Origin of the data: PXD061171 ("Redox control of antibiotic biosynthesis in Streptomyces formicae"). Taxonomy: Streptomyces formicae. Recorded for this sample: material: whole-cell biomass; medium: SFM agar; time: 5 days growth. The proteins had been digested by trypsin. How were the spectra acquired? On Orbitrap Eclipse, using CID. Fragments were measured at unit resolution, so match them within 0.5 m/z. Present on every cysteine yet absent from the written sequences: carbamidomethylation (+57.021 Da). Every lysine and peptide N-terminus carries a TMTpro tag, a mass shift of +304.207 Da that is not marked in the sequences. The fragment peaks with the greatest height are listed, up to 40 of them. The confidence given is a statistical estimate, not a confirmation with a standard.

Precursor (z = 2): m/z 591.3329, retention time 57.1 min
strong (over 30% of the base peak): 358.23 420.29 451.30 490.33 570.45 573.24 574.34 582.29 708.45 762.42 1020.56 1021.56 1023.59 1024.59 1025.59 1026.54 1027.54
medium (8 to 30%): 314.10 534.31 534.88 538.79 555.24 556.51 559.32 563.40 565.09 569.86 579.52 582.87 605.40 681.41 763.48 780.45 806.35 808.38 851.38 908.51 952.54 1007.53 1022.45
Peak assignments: y7 at 762.42; b1 +D at 420.29; b2 +N at 534.31; b3 +F at 681.41; b4 +V at 780.45; b5 +A at 851.38; b6 +G at 908.51; b7 +V at 1007.53; prec-H2O^2+ at 582.29; y7 isotope at 763.48
Best candidate: DNFVAGVR (prob. 99%)
Calculated mass: 1180.6525 Da
Mass error: -1.1 ppm
Backbone bonds with an ion: 7 of 7
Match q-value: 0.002
Organism: Streptomyces formicae
Observed mass: 1180.651 Da
Stretches of unproven order: none